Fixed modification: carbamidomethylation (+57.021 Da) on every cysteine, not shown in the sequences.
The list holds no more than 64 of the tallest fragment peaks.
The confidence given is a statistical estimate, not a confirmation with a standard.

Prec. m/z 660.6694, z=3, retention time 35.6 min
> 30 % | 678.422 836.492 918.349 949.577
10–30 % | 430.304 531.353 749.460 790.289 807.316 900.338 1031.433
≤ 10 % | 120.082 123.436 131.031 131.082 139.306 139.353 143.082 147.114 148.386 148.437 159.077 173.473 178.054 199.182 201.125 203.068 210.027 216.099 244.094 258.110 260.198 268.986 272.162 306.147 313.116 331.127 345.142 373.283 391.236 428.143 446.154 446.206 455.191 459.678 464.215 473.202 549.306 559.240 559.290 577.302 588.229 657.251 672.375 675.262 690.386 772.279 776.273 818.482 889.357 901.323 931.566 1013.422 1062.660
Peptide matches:
1. AADSQDSDQLLSAFTGLLK 99%
Modifications: none | Formula: C85H138N22O32 | Precursor error: +0.8 ppm | Bond coverage: 17 of 18 | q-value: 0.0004 | Measured neutral mass: 1978.986 Da
Annotated peaks: y1+ at 147.114; y2+ at 260.198; y3+ at 373.283; y4+ at 430.304; y5+ at 531.353; y6+ at 678.422; y7+ at 749.460; y8+ at 836.492; y9+ at 949.577; y10+ at 1062.660; b2+ at 143.082; b3+ at 258.110; b4+ at 345.142; b5+ at 473.202; b6+ at 588.229; b7+ at 675.262; b8+ at 790.289; b9+ at 918.349; b10+ at 1031.433; y8-H2O+ at 818.482; y9-H2O+ at 931.566; b5-H2O+ at 455.191; b7-H2O+ at 657.251; b8-H2O+ at 772.279; b9-H2O+ at 900.338; b9-NH3+ at 901.323; b10-H2O+ at 1013.422; internal SA-CO at 131.082; internal SA at 159.077; internal LS at 201.125; internal DS at 203.068; internal SQ at 216.099; internal QD at 244.094; internal LSA at 272.162; internal SAF at 306.147; internal DSQ-H2O at 313.116; internal DSQ at 331.127; internal DSQD at 446.154; F immonium at 120.082

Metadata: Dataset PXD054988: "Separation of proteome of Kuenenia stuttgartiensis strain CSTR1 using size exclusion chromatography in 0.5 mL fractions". The material is from Candidatus Kuenenia stuttgartensis. Sample details: run type: fraction series; strain: CSTR1; material: cell extract; extract: size exclusion fraction F18 (0.5 mL); fraction: F18. Protease for the digest: trypsin. Instrument: Orbitrap Fusion (fragmentation by HCD).